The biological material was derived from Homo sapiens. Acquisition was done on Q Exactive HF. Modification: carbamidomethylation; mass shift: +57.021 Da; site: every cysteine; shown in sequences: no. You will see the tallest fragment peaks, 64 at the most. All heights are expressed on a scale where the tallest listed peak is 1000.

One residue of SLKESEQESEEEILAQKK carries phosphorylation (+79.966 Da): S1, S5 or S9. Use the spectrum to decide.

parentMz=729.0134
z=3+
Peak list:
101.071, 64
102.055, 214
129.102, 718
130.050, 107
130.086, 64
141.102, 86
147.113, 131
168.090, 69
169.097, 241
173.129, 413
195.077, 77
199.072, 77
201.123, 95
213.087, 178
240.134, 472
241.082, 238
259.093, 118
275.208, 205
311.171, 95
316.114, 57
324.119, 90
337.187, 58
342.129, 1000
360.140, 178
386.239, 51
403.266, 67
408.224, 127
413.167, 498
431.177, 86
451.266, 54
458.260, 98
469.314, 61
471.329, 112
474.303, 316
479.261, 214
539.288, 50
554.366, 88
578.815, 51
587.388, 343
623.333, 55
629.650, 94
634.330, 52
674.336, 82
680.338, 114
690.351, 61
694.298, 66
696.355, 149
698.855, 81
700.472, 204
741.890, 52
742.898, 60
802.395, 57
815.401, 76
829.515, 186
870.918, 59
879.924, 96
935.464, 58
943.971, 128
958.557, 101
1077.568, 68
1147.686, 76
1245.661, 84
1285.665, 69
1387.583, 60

Compatible with b6 at 674.336 and b7 at 802.395: S9. Not compatible: S5. It is S9, and not S1, that fits b2 at 201.123, b4 at 458.260 and b6 at 674.336. Site: S9. Peptide: SLKESEQES(+79.97)EEEILAQKK.

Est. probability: 0.99
Fragment annotation: 129.102 is y1-H2O, 173.129 is a2, 587.388 is y5, 474.303 is y4, 102.055 is imm(E), 275.208 is y2, 700.472 is y6, 829.515 is y7, 696.355 is p-H3PO4³⁺, 147.113 is y1, 943.971 is y16-H3PO4²⁺, 958.557 is y8, 458.260 is b4, 879.924 is y15-H3PO4²⁺, 201.123 is b2, 674.336 is b6, 815.401 is y14-H3PO4²⁺, 1285.665 is y11-H3PO4, 403.266 is y3, 694.298 is b12-H3PO4²⁺, 101.071 is imm(Q), 130.086 is y1-NH3, 1387.583 is b12-H3PO4, 802.395 is b7, 578.815 is y10-H3PO4²⁺, 386.239 is y3-NH3